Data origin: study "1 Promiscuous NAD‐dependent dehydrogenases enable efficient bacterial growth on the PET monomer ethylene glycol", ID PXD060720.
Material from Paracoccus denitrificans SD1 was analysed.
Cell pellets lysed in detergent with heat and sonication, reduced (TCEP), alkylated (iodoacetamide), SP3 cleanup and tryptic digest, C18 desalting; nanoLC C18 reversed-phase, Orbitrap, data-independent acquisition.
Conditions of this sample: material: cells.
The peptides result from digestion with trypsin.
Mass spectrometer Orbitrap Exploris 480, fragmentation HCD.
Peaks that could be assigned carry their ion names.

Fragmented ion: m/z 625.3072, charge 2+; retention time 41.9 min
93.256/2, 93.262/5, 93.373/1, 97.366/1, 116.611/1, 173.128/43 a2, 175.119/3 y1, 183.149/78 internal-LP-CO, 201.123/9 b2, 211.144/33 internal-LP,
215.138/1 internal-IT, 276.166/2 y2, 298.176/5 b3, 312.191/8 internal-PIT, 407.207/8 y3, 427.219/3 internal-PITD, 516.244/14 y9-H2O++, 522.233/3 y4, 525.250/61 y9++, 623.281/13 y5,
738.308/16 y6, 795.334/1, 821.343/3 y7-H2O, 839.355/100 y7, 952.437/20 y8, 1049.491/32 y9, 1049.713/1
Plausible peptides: {"SLPITDTDMTR": 0.99}
Modifications: none
Monoisotopic mass: 1248.6020 Da
Explained intensity: 97%
Cleavages seen: 9 of 10
Species: Paracoccus denitrificans
Order not shown by the fragments: S1-L2